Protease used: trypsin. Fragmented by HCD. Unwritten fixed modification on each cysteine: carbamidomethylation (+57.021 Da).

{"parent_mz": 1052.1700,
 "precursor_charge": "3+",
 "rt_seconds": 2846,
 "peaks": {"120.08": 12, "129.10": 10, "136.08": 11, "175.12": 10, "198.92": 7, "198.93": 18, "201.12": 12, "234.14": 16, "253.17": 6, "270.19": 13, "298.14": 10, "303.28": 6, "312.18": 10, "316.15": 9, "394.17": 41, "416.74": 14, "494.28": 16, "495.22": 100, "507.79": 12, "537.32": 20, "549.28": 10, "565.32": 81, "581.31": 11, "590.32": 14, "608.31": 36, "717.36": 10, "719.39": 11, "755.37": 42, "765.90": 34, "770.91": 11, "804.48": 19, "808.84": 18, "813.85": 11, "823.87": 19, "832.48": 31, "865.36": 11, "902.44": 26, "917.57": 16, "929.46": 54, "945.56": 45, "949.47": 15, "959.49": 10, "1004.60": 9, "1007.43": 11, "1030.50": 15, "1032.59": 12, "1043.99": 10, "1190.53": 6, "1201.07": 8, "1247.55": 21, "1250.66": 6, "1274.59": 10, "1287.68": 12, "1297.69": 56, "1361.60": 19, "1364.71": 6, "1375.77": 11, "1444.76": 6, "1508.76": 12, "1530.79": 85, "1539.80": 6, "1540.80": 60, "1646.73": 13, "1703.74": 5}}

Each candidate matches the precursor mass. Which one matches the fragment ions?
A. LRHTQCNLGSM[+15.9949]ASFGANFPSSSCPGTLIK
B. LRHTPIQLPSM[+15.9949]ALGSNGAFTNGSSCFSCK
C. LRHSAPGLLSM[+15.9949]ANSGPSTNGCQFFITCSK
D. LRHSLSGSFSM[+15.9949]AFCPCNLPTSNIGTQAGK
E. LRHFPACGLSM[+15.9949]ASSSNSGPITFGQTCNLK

LRHSAPGLLSM[+15.9949]ANSGPSTNGCQFFITCSK, candidate C. For the b and y ions, the match counts are 1 for A, 2 for B, 25 for C, 3 for D and 2 for E.

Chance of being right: 99%
Peak labels: 234.14 [y2]; 394.17 [y3]; 495.22 [y4]; 608.31 [y5]; 755.37 [y6]; 902.44 [y7]; 1030.50 [y8]; 1190.53 [y9]; 1247.55 [y10]; 1361.60 [y11]; 1646.73 [y14]; 823.87 [y14^2]; 1703.74 [y15]; 270.19 [b2]; 494.28 [b4]; 565.32 [b5]; 719.39 [b7]; 832.48 [b8]; 416.74 [b8^2]; 945.56 [b9]; 1032.59 [b10]; 590.32 [b11^2]; 1250.66 [b12]; 1364.71 [b13]; 1508.76 [b15]; 129.10 [y1-H2O]; 253.17 [b2-NH3]; 507.79 [b10-H2O^2]; 581.31 [b11-H2O^2]; 717.36 [b14-H2O^2]; 1444.76 [b15-CH4SO]; 537.32 [a5]; 804.48 [a8]; 917.57 [a9]; 1004.60 [a10]; 201.12 [int(LS)]; 120.08 [imm F]